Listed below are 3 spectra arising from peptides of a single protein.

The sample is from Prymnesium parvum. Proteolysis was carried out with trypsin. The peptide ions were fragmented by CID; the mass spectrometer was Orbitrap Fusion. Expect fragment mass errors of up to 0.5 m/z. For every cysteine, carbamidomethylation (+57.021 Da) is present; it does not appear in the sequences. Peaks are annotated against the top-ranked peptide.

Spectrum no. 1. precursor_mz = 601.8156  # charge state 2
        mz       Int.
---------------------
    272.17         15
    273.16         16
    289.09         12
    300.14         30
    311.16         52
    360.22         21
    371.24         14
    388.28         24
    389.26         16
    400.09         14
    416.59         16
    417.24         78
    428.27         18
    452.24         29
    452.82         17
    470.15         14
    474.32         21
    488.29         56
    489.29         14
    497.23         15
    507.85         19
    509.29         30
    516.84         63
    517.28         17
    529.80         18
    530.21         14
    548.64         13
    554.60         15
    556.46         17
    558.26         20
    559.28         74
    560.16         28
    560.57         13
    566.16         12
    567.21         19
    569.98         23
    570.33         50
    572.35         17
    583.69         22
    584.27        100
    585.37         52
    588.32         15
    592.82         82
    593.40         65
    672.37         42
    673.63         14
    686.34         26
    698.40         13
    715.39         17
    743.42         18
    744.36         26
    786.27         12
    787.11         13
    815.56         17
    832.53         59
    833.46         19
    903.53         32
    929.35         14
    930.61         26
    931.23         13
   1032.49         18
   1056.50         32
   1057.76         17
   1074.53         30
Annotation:
- 360.22: y3 +GRK
- 417.24: y4 +G
- 488.29: y5 +A
- 559.28: y6 +A
- 672.37: y7 +L
- 832.53: y8 +C
- 903.53: y9 +A
- 452.24: y9^2
- 1032.49: y10 +E
- 516.84: y10^2
- 300.14: b3 +AVE
- 371.24: b4 +A
- 715.39: b7 +CLA
- 786.27: b8 +A
- 1056.50: b11 +GGR
- 272.17: a3
- 592.82: p-H2O^2
- 489.29: y5 13C
- 560.16: y6 13C
- 833.46: y8 13C
Call: AVEACLAAGGRK, probability 99%

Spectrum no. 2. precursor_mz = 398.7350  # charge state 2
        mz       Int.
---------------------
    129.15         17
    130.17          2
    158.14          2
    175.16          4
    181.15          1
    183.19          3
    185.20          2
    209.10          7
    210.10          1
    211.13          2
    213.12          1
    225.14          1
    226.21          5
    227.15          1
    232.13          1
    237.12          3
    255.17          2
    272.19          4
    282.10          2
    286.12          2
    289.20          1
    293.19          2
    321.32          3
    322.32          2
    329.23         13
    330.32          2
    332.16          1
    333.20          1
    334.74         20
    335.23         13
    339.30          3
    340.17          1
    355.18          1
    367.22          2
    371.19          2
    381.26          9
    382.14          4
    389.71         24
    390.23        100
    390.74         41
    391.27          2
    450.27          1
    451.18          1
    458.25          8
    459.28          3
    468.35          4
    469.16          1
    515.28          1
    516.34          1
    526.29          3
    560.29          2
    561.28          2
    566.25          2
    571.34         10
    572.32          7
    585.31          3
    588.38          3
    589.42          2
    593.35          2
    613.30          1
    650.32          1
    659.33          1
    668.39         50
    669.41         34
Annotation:
- 175.16: y1 +R
- 272.19: y2 +P
- 329.23: y3 +G
- 458.25: y4 +E
- 571.34: y5 +I
- 668.39: y6 +P
- 334.74: y6^2
- 226.21: b2 +KP
- 339.30: b3 +I
- 468.35: b4 +E
- 209.10: b2-NH3
- 321.32: b3-H2O
- 389.71: p-H2O^2
- 469.16: b4 13C
Call: KPIEGPR, probability 99%

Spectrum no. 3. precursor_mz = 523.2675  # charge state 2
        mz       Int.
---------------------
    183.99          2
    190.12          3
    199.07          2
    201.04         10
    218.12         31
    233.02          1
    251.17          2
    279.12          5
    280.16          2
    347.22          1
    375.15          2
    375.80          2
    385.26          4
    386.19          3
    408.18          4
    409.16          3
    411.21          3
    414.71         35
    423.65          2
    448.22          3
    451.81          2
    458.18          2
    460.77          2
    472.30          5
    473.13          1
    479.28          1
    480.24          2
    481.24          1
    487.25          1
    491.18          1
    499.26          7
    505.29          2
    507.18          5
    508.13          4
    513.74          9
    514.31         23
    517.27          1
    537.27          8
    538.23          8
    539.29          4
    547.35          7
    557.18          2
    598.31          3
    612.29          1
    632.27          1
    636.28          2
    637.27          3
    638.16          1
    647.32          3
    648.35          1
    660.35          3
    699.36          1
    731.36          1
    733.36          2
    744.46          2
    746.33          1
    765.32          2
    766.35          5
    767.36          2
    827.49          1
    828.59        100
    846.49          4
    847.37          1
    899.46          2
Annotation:
- 448.22: y4
- 547.35: y5 +V
- 660.35: y6 +I
- 828.59: y8 +PA
- 414.71: y8^2
- 218.12: b2 +GC
- 386.19: b4 +PA
- 499.26: b5 +I
- 598.31: b6 +V
- 201.04: b2-NH3
- 190.12: a2
- 514.31: p-H2O^2
Call: GCPAIVTAEK, probability 99%

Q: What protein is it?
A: Uncharacterized protein (AB1Y20_001293, A0AB34KC49).

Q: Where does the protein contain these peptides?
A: KPIEGPR (53-59), AVEACLAAGGRK (130-141), GCPAIVTAEK (142-151).

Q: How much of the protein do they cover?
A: 29 of 192 residues covered (15%).